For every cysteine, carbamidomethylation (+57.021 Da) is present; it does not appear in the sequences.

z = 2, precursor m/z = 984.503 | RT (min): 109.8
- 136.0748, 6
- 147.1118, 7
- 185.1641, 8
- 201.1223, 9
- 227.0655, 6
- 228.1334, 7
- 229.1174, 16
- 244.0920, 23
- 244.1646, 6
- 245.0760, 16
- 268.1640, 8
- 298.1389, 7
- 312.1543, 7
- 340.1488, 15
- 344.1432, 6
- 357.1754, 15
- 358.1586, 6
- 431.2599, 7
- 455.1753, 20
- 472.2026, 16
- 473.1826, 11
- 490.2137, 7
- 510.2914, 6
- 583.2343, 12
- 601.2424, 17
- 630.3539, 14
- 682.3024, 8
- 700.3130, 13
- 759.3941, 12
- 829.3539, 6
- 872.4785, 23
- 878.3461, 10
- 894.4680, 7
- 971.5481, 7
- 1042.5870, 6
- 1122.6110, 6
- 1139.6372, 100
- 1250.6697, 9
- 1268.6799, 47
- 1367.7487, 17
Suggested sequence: EDLDQVEPAVIEAQNAVK - 0.99
Modifications: none | Share of listed intensity explained: 91% | Bond coverage: 13 of 17 | From protein: Cytoplasmic dynein 1 heavy chain 1 (DYNC1H1, A0A671V6I0) | Residues: 3276-3293 | Organism: Sparus aurata | Observed mass: 1966.991 Da | Residues whose order the peaks leave open: E1-D2, A13-Q14, N15-V17
Ion assignments: 1139.6372 (y(11)), 1268.6799 (y(12)), 872.4785 (y(8)), 244.0920 (int(DQ)), 455.1753 (b(4)-H2O), 601.2424 (b(5)), 1367.7487 (y(13)), 245.0760 (b(2)), 229.1174 (int(DL)), 472.2026 (int(DLDQ)), 357.1754 (int(LDQ)), 340.1488 (b(3)-H2O), 630.3539 (y(6)), 700.3130 (b(6)), 759.3941 (y(7)), 583.2343 (b(5)-H2O), 473.1826 (b(4)), 201.1223 (int(DL-CO)), 1250.6697 (y(12)-H2O), 268.1640 (int(PAV)), 682.3024 (b(6)-H2O), 971.5481 (y(9)), 228.1334 (int(QV)), 298.1389 (int(EPA)), 431.2599 (y(4)), 147.1118 (y(1)), 1042.5870 (y(10)), 829.3539 (b(7)), 344.1432 (int(DLD)), 1122.6110 (y(11)-NH3), 227.0655 (b(2)-H2O), 510.2914 (int(PAVIE)), 358.1586 (b(3))

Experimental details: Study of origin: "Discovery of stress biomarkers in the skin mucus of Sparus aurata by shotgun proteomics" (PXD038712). Derived from Sparus aurata. The sample: material: skin mucus; treatment: hypoxia. Digest: trypsin. The spectra were recorded on Q Exactive.